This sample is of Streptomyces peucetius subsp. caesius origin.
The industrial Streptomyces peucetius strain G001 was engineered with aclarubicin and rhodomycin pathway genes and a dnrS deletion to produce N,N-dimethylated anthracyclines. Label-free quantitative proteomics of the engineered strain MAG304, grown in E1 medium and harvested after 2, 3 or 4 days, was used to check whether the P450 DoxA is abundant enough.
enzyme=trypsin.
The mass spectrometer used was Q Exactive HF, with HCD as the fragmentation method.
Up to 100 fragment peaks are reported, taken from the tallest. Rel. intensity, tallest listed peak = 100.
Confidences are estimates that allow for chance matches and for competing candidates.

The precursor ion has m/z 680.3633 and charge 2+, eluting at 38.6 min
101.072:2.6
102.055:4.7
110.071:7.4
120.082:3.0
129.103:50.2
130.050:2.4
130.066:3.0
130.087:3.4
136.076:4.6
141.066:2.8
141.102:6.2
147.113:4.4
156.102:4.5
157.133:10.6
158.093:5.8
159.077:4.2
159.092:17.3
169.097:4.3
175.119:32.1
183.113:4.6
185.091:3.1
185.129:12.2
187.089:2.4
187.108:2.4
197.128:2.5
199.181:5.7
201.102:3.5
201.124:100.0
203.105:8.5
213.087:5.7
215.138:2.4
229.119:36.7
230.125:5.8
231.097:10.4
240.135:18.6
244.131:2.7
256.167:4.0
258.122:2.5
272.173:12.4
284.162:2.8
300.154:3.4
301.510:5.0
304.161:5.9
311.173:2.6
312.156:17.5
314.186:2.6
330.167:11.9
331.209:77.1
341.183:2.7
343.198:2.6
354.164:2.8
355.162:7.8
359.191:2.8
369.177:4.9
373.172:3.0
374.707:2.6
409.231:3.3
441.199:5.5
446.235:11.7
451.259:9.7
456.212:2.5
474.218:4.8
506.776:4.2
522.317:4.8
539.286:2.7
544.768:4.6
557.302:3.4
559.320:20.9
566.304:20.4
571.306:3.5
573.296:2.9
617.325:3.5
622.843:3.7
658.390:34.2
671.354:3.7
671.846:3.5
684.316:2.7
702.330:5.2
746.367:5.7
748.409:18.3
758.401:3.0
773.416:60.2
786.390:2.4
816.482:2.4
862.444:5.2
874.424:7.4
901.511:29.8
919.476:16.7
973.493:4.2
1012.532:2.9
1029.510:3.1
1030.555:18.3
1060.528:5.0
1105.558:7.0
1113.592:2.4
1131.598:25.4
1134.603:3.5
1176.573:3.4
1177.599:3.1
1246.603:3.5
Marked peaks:
m/z 175.119: y1 +R
m/z 331.209: y3 +GV
m/z 446.235: y4 +D
m/z 559.320: y5 +L
m/z 658.390: y6 +V
m/z 773.416: y7 +D
m/z 901.511: y8 +K
m/z 451.259: y8²⁺
m/z 1030.555: y9 +E
m/z 1131.598: y10 +T
m/z 566.304: y10²⁺
m/z 622.843: y11²⁺ +I
m/z 229.119: b2 +DI
m/z 330.167: b3 +T
m/z 702.330: b6 +EKD
m/z 1029.510: b9 +VLD
m/z 158.093: y1-NH3
m/z 314.186: y3-NH3
m/z 506.776: y9-H2O²⁺
m/z 1113.592: y10-H2O
m/z 557.302: y10-H2O²⁺
m/z 312.156: b3-H2O
m/z 441.199: b4-H2O
m/z 684.316: b6-H2O
m/z 201.124: a2
m/z 671.354: precursor-H2O²⁺
m/z 671.846: precursor-NH3²⁺
m/z 197.128: int. IT-H2O
m/z 203.105: int. TE-CO
m/z 213.087: int. TE-H2O
m/z 215.138: int. IT
m/z 231.097: int. TE
m/z 244.131: int. KD
m/z 341.183: int. TEK-H2O
m/z 343.198: int. KDV
m/z 355.162: int. EKD-H2O
m/z 359.191: int. TEK
m/z 373.172: int. EKD
m/z 474.218: int. TEKD
m/z 102.055: imm E
Leading candidate: DITEKDVLDGVR 0.99
Modified residues: none
Chemical formula: C57H98N16O22
Share of listed intensity explained: 63%
Cleavages seen: 10 of 11
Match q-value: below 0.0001
Precursor neutral mass: 1358.712 Da
Probably co-isolated: IDASVQELAEER (2+, m/z 680.34): b3 300.154, y2 304.161, y5 617.325, y6 746.367, y7 874.424, y8 973.493, y9 1060.528